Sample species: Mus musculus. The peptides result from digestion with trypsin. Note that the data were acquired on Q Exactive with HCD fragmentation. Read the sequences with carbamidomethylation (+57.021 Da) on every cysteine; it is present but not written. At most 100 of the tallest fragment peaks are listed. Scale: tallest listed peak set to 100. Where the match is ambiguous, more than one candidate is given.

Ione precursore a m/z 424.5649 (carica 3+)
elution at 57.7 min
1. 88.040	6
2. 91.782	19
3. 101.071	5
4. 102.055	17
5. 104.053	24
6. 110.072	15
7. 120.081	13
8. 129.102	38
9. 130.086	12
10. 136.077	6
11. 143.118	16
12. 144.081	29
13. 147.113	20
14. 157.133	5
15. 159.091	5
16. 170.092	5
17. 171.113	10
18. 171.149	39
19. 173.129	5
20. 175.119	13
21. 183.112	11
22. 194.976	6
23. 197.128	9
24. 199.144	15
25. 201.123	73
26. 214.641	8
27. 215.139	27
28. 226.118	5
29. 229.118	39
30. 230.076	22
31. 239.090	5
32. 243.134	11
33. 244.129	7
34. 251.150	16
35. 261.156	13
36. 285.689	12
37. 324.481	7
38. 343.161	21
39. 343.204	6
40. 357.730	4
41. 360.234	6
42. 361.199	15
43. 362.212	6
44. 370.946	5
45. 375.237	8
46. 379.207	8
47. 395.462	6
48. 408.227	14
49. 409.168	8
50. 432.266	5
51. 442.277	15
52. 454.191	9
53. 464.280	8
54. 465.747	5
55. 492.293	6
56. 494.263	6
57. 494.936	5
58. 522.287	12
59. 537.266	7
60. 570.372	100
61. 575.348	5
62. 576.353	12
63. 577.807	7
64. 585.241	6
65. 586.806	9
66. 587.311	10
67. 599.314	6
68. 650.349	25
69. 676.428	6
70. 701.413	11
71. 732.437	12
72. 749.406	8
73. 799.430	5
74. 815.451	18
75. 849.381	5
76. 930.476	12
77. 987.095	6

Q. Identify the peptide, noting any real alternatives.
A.
  VELDNMPLRGK - 99%

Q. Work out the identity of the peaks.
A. 570.372 [y(5)] | 201.123 [a(2)] | 229.118 [b(2)] | 129.102 [y(1)-H2O] | 104.053 [imm M] | 343.161 [internal LDN] | 147.113 [y(1)] | 815.451 [y(7)] | 102.055 [imm E] | 408.227 [y(7)++] | 522.287 [y(9)++] | 930.476 [y(8)] | 285.689 [y(5)++] | 130.086 [y(1)-NH3] | 701.413 [y(6)] | 587.311 [y(10)++ iso1] | 586.806 [y(10)++] | 577.807 [y(10)-H2O++] | 343.204 [y(3)-NH3] | 360.234 [y(3)] | 88.040 [imm D] | 465.747 [y(8)++]

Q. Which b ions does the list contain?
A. b2.

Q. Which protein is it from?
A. Non-POU domain-containing octamer-binding protein (Nono, Q99K48), residues 129 to 139.